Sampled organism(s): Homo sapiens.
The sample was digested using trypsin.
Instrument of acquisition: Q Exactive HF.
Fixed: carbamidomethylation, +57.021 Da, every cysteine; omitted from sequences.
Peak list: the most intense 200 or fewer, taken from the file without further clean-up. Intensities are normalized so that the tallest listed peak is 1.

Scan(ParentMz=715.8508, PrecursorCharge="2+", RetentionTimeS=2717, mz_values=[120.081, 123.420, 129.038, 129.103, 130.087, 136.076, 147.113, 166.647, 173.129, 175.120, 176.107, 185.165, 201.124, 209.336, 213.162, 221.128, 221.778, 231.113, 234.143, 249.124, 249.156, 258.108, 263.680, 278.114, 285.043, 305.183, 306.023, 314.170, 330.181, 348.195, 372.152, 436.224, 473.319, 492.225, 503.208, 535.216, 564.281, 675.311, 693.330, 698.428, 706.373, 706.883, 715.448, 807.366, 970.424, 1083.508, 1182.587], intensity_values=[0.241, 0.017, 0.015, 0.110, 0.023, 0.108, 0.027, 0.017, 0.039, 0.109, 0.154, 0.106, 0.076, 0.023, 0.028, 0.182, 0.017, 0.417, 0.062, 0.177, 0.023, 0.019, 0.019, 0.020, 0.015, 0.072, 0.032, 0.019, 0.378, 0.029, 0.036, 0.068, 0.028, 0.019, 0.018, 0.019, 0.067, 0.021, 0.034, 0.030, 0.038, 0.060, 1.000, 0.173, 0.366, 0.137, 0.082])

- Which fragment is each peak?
  147.113 is y1+ | 234.143 is y2+ | 305.183 is y3+ | 436.224 is y4+ | 564.281 is y5+ | 693.330 is y6+ | 807.366 is y7+ | 970.424 is y8+ | 1083.508 is y9+ | 1182.587 is y10+ | 249.124 is b2+ | 348.195 is b3+ | 129.103 is y1-H2O+ | 130.087 is y1-NH3+ | 675.311 is y6-H2O+ | 231.113 is b2-H2O+ | 330.181 is b3-H2O+ | 221.128 is a2+ | 173.129 is internal TV-CO | 185.165 is internal VI-CO | 201.124 is internal TV | 213.162 is internal VI | 258.108 is internal EQ | 278.114 is internal YN | 372.152 is internal NEQ | 535.216 is internal YNEQ | 120.081 is imm F | 136.076 is imm Y

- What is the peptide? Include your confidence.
  FTVIYNEQMASK [0.99]